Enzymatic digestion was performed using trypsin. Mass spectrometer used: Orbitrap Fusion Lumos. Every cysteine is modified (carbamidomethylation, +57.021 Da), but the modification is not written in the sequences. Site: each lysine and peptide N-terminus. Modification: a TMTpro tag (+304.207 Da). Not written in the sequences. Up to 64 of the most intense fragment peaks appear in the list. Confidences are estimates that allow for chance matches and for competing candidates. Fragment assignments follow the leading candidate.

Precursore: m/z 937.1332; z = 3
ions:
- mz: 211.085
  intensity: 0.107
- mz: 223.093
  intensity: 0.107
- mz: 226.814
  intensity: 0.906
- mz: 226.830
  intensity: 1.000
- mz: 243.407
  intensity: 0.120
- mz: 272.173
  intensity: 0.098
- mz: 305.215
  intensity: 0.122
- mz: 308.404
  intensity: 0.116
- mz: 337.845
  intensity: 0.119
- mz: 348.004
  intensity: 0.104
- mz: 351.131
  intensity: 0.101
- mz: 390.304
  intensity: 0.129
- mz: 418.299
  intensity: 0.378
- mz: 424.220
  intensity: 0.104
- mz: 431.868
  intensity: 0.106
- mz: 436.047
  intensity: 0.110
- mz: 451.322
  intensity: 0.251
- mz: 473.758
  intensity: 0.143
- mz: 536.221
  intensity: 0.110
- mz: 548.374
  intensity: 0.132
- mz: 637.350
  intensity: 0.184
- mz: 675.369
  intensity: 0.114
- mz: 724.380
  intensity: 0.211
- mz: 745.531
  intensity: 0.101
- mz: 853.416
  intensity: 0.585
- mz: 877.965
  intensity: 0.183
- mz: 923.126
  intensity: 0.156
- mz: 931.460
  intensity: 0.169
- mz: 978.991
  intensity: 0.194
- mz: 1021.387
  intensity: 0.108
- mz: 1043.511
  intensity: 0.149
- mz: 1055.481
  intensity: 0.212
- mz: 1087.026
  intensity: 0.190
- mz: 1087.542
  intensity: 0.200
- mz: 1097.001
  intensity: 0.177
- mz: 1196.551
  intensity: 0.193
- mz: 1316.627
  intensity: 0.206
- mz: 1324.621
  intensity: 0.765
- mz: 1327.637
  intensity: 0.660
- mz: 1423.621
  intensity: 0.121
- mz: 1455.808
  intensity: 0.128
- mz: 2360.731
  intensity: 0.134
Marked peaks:
mz,ion
305.22,whole tag
390.30,a1+
418.30,b1+
637.35,y4+
724.38,y5+
853.42,y6+
877.97,b13++
931.46,p-NH3+++
978.99,b15++
1043.51,b16++
1055.48,y8+
1087.03,b17++
1097.00,y18++
1196.55,y20++
1423.62,y11-NH3+
Proposed peptide: LQAGAFNYSLNRDSDESWYLR
Confidence: fairly confident, 90%
Alternative assignments: none found
Mods: only the fixed ones; Calculated mass: 2808.3792 Da; Mass error: -0.5 ppm; Share of listed intensity explained: 34%; Cleavages seen: 6 of 20; Neutral mass: 2808.378 Da; Order taken from the database: Q2-A3, G4-D13, S14-D15, W18-R21